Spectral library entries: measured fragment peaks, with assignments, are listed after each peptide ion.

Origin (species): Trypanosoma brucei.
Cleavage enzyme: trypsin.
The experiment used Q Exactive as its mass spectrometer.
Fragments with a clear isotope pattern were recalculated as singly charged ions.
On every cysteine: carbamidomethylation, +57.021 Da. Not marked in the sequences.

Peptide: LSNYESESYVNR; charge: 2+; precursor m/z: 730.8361
(102.056, 4) (imm E)
(110.072, 10)
(120.082, 4)
(129.103, 16)
(130.087, 4)
(136.076, 31) (imm Y)
(147.113, 8)
(173.126, 6) (a2)
(175.119, 23) (y1)
(185.165, 24)
(201.123, 24) (b2)
(202.083, 11) (internal-SN)
(210.025, 4)
(213.160, 6)
(250.119, 10)
(268.167, 4)
(289.161, 6) (y2)
(297.157, 4) (b3-H2O)
(315.168, 9) (b3)
(378.712, 4)
(436.618, 5)
(446.262, 14)
(450.233, 4)
(501.111, 4)
(507.929, 4)
(551.296, 6) (y4)
(560.272, 4)
(638.325, 32) (y5)
(659.342, 7)
(668.000, 5)
(767.370, 4) (y6)
(799.414, 4)
(854.399, 100) (y7)
(921.553, 4)
(965.413, 11)
(983.439, 83) (y8)
(1146.497, 27) (y9)
(1205.845, 4)
(1250.525, 21)
(1420.515, 7)
Probability: 99%

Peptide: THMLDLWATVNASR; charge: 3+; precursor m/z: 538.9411
(102.056, 13)
(110.072, 16) (imm H)
(120.081, 100)
(129.103, 24)
(130.066, 13)
(130.087, 11)
(136.076, 38)
(147.113, 16)
(159.092, 44) (imm W)
(175.120, 36) (y1)
(183.150, 12)
(199.108, 11)
(199.181, 12)
(201.124, 13)
(217.082, 20)
(227.103, 18)
(239.115, 10) (b2)
(330.167, 11)
(416.262, 20)
(447.230, 19) (y4)
(514.262, 12)
(543.280, 22)
(549.313, 14)
(571.275, 25)
(589.373, 12)
(598.265, 10) (b5)
(601.340, 23)
(633.380, 18)
(642.348, 12)
(647.347, 29) (y6)
(700.370, 10) (y7-H2O)
(711.354, 17) (b6)
(718.381, 16) (y7)
(730.382, 10)
(735.395, 11)
(736.401, 40)
(746.465, 16)
(865.437, 28)
(962.489, 64)
(1077.696, 26)
Probability: 99%